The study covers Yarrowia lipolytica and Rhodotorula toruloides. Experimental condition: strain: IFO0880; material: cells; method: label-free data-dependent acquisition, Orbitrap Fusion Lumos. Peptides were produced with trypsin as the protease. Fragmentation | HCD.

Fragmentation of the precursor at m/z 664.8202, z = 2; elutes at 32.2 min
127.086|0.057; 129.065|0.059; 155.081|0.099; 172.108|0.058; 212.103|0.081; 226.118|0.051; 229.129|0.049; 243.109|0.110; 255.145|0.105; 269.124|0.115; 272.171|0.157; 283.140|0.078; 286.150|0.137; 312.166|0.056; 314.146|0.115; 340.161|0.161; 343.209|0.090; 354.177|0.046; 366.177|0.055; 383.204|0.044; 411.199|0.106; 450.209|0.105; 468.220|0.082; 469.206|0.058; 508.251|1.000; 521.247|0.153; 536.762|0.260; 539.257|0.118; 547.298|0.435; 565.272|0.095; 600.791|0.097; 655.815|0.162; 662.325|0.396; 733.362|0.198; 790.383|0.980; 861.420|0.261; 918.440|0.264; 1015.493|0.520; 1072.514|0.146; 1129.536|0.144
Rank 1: GAAGGPGAGAN[Deamidated]GFAPR
Assignment confidence: 0.99
Mods: deamidation on N11; Precursor mass error: -0.8 ppm; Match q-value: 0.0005; Precursor neutral mass: 1327.626 Da; Order not fixed by the main ion series: G1-A2, G12-F13, P15-R16
Peaks accounted for:
127.086|0.057 "internal GP-CO"; 129.065|0.059 "b2"; 155.081|0.099 "internal GP"; 172.108|0.058 "a3"; 212.103|0.081 "internal GGP"; 226.118|0.051 "internal PGA"; 229.129|0.049 "unknown"; 243.109|0.110 "unknown"; 255.145|0.105 "y2-NH3"; 269.124|0.115 "internal GGPG"; 272.171|0.157 "y2"; 283.140|0.078 "internal AGGP"; 286.150|0.137 "a5"; 312.166|0.056 "unknown"; 314.146|0.115 "b5"; 340.161|0.161 "unknown"; 343.209|0.090 "y3"; 354.177|0.046 "internal PGAGA"; 366.177|0.055 "unknown"; 383.204|0.044 "a6"; 411.199|0.106 "b6"; 450.209|0.105 "b7-H2O"; 468.220|0.082 "b7"; 469.206|0.058 "internal PGAGAN[Deamidated]"; 508.251|1.000 "y11 2+"; 521.247|0.153 "b8-H2O"; 536.762|0.260 "y12 2+"; 539.257|0.118 "b8"; 547.298|0.435 "y5"; 565.272|0.095 "y13 2+"; 600.791|0.097 "y14 2+"; 655.815|0.162 "parent-H2O 2+"; 662.325|0.396 "y6"; 733.362|0.198 "y7"; 790.383|0.980 "y8"; 861.420|0.261 "y9"; 918.440|0.264 "y10"; 1015.493|0.520 "y11"; 1072.514|0.146 "y12"; 1129.536|0.144 "y13"